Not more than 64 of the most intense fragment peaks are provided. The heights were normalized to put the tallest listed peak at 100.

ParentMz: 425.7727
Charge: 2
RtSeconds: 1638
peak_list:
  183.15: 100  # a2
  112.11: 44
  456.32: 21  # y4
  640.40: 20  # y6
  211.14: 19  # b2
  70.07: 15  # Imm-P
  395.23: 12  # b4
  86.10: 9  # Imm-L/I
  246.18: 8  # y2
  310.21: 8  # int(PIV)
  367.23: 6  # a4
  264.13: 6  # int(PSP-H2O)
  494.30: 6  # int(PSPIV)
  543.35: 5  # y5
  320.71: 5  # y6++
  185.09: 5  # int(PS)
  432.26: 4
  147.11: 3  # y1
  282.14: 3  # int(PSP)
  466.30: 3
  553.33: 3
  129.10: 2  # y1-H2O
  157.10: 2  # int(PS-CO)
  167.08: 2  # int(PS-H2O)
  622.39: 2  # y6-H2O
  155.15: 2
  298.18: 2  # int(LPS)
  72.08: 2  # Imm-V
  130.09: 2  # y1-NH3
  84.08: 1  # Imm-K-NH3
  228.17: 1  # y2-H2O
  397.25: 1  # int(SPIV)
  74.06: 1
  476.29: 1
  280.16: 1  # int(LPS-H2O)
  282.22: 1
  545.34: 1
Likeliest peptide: [+26.0157]-ALPSPIVK
Estimated probability: 0.90
Mods: an acetaldehyde adduct on the N-terminus | Precursor mass error: -1.8 ppm | Matched intensity: 82% | Bond coverage: 5 of 7 | Observed mass: 849.531 Da | Stretches of unproven order: A1-L2, P5-I6

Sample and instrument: The analysed material came from Ursus arctos arctos. Proteins were proteolysed with trypsin. Precursors were fragmented using HCD; instrument: Q Exactive HF.